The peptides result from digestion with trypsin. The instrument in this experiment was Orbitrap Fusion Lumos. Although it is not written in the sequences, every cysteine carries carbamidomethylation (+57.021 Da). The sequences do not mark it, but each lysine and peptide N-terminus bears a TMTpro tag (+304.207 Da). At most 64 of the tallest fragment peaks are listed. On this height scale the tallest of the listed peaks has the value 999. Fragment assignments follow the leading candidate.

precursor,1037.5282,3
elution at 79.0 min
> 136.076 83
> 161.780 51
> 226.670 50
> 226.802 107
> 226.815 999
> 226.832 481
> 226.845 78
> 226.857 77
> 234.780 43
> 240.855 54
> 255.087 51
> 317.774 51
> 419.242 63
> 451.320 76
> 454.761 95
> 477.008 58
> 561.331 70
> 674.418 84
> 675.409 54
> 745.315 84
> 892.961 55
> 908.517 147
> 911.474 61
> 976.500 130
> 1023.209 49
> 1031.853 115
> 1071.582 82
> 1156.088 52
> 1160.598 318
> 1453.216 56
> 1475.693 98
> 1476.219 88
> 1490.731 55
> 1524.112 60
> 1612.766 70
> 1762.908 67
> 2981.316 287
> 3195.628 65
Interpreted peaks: 976.500 = y8, 1160.598 = y10 +PS, 1475.693 = y13 +GEE, 1612.766 = y14 +H, 561.331 = b3 +GQA, 674.418 = b4 +I, 908.517 = b6 +YA, 1071.582 = b7 +Y, 911.474 = b14²⁺, 1031.853 = parent-NH3³⁺, 136.076 = Y immonium
Sequence: GQAIYAYVTLNHGEEPSPELYAEVR
Confidence: good, 90%
Precursor mass error: -1.7 ppm
Matched intensity: 28%
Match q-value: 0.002